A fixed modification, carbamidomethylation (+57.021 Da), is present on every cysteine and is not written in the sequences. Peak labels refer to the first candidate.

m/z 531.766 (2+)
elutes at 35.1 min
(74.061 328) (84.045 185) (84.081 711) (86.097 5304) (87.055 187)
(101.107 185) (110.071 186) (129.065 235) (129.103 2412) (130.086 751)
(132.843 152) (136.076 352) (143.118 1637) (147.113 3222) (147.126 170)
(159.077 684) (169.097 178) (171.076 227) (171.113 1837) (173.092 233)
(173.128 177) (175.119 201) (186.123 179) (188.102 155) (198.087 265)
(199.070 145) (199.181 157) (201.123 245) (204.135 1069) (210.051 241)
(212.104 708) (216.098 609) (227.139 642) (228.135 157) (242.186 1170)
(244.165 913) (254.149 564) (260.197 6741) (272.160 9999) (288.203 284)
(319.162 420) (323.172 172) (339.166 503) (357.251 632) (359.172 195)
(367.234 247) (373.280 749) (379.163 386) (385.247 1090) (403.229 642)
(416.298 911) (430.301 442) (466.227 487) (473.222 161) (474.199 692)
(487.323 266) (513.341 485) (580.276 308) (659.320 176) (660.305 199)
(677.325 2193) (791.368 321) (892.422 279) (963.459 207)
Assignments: {"147.113": "y1 +K", "204.135": "y2 +G", "319.162": "y3 +D", "466.227": "y4 +F", "580.276": "y5 +N", "677.325": "y6 +P", "339.166": "y6^2", "791.368": "y7 +N", "892.422": "y8 +T", "963.459": "y9 +A", "171.113": "b2 +VA", "272.160": "b3 +T", "129.103": "y1-H2O", "130.086": "y1-NH3", "186.123": "y2-H2O", "659.320": "y6-H2O", "660.305": "y6-NH3", "473.222": "y9-H2O^2", "254.149": "b3-H2O", "143.118": "a2", "244.165": "a3", "173.092": "int AT", "188.102": "int TN-CO", "198.087": "int TN-H2O", "212.104": "int NP", "216.098": "int TN", "359.172": "int PNF", "474.199": "int PNFD", "74.061": "T immonium", "84.081": "K-NH3 immonium", "87.055": "N immonium", "101.107": "K immonium"}
Peptide call: VATNPNFDGK - 99%
Mods: none
Calculated monoisotopic mass: 1061.5142 Da
Explained intensity: 57%
Bonds covered: 9 of 9
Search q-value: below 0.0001
Measured neutral mass: 1061.517 Da
Stretches of unproven order: none

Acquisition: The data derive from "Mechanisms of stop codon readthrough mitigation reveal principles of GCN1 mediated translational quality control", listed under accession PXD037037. Species listed for the study: Caenorhabditis elegans and Homo sapiens. The peptides result from digestion with trypsin. Fragmentation was carried out by HCD, with Q Exactive HF as the instrument.